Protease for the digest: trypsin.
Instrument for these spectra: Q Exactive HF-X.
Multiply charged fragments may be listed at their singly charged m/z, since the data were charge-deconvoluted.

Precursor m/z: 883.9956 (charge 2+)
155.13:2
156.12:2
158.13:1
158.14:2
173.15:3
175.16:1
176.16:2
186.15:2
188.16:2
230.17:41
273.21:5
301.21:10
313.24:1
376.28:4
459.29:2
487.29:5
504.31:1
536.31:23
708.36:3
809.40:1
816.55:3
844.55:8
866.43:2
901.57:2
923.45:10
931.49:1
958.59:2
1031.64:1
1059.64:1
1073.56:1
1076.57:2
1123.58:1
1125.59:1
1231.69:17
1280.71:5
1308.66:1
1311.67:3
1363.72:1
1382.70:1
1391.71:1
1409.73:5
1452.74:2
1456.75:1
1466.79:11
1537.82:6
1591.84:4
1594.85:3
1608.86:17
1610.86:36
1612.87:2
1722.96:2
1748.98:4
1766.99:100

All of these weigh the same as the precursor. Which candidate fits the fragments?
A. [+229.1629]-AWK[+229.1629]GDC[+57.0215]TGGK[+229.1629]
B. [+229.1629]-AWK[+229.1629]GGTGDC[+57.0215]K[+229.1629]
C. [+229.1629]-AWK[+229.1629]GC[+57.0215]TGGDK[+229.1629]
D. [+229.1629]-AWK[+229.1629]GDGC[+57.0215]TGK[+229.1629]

Option B, [+229.1629]-AWK[+229.1629]GGTGDC[+57.0215]K[+229.1629]. Matched b and y fragment ions: 10 for A, 16 for B, 10 for C and 10 for D.

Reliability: 0.99
Annotation:
230.17 → whole tag
273.21 → a1
301.21 → b1
376.28 → y1
459.29 → a2
487.29 → b2
536.31 → y2
708.36 → y4
809.40 → y5
816.55 → a3
844.55 → b3
866.43 → y6
901.57 → b4
923.45 → y7
958.59 → b5
1031.64 → a6
1059.64 → b6
1231.69 → b8
1280.71 → y8
1363.72 → a9
1391.71 → b9
1466.79 → y9
1766.99 → parent